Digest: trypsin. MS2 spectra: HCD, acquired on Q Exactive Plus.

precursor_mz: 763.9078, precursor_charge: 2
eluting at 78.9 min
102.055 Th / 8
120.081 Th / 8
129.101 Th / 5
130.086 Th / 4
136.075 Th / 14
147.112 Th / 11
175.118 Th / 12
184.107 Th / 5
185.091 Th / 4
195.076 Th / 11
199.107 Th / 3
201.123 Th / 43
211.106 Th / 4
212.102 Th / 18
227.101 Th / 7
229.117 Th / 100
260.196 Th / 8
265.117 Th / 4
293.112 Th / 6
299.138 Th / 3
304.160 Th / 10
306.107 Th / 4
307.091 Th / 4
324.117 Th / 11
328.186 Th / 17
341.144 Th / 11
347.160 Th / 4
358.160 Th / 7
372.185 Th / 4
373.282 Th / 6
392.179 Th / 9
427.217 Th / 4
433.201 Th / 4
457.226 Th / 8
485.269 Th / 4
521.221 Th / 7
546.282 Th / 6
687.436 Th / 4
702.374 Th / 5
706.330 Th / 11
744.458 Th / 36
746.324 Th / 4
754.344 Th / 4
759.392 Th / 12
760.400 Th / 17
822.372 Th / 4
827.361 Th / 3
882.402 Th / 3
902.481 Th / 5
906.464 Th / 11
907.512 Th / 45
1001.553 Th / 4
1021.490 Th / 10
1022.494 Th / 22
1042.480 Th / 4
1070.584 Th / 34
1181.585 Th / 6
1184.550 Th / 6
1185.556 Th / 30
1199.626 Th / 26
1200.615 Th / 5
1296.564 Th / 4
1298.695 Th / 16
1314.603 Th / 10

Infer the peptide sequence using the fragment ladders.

The 2+ precursor at m/z 763.9078 corresponds to a neutral mass of 1525.801 Da.

y series (read from the C-terminus; start 19.018, water plus a proton):
y1 147.112: +128.094 = K
y2 260.196: +113.084 = L/I
y3 373.282: +113.086 = L/I
y 687.436: +314.154 = possibly Q + W
y 744.458: +57.022 = G
y 1070.584: +326.126 = perhaps Y + Y
y 1199.626: +129.042 = E
y 1298.695: +99.069 = V
Spacing between the final y ion and MH+: 228.11 = possibly D + L/I, or E + V

b series, read from the N-terminus, starting from a proton (1.007):
b2 229.117: +228.110 = possibly D + L/I, or E + V, or M + P
b3 328.186: +99.069 = V
b4 457.226: +129.040 = E

Combined: <gap 228.110>VE<gap 326.126>G<gap 314.154>LLK. These steps give only the mass of each gap. I and L are not distinguished.

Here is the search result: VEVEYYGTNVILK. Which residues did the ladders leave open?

- VE: calculated 228.111, observed 228.110
- YY: calculated 326.127, observed 326.126
- TNV: calculated 314.159, observed 314.154
Calculated mass 1525.803 Da; observed 1525.801 Da.

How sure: 0.99
Assignments:
229.117  b2
201.123  a2
744.458  y7
1070.584  y9
1199.626  y10
328.186  b3
1298.695  y11
136.075  imm. Y
147.112  y1
392.179  int(VEY)
102.055  imm. E
260.196  y2
457.226  b4
358.160  int(EVE)
521.221  int(EVEY)
373.282  y3
293.112  int(EY)
129.101  y1-H2O
265.117  int(EY-CO)
687.436  y6
372.185  int(GTNV)
130.086  y1-NH3
211.106  b2-H2O
Further peaks fit a co-eluting peptide: NPEYDFGGVLEER [z=2] - y1 175.118, b2 212.102, y2 304.160, b3 341.144, y3 433.201, y4 546.282, y6 702.374, y7 759.392, y8 906.464, y9 1021.490, y10 1184.550